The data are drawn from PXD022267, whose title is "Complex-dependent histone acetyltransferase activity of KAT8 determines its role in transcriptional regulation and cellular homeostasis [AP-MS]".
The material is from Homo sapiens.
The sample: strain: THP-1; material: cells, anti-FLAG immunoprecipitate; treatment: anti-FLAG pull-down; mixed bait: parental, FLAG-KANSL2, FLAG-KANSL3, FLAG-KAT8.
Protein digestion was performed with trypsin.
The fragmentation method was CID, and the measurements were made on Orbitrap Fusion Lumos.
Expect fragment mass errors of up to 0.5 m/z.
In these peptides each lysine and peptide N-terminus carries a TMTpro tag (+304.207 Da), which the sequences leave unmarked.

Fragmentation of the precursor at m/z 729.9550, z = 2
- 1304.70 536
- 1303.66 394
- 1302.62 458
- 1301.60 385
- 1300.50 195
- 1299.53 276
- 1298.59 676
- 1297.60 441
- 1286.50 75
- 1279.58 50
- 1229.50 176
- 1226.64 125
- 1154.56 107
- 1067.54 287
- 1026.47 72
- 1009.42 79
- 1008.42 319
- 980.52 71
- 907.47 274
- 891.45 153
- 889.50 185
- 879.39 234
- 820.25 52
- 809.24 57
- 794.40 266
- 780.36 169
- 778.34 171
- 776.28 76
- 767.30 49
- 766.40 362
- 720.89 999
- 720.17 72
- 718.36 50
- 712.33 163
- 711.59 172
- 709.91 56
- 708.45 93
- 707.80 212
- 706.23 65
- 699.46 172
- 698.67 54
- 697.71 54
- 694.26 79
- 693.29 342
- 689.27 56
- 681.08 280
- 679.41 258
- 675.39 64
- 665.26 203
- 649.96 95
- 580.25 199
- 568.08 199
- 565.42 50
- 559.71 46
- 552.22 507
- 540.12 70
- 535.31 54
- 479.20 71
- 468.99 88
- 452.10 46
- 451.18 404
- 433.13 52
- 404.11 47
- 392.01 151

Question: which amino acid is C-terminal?
Lysine, written K.

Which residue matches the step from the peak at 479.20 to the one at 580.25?
Between the peaks lies a gap of 101.05, matching threonine (T), for which the residue mass is 101.05.

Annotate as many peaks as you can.
y3+ = 665.26 | y4+ = 766.40 | y5+ = 879.39 | y7+ = 1067.54 | b1+ = 392.01 | b2+ = 479.20 | b3+ = 580.25 | b4+ = 693.29 | b5+ = 794.40 | b6+ = 907.47 | b7+ = 1008.42 | y1-H2O+ = 433.13 | y2-NH3+ = 535.31 | b4-H2O+ = 675.39 | b5-H2O+ = 776.28 | b6-H2O+ = 889.50 | y1+ or a2+ = 451.18 | y2+ or a3+ = 552.22 | precursor-H2O++ = 720.89 | b4+ 13C = 694.26 | y4+ 13C = 767.30 | b7+ 13C = 1009.42

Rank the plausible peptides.
SSTLTLTK (very high)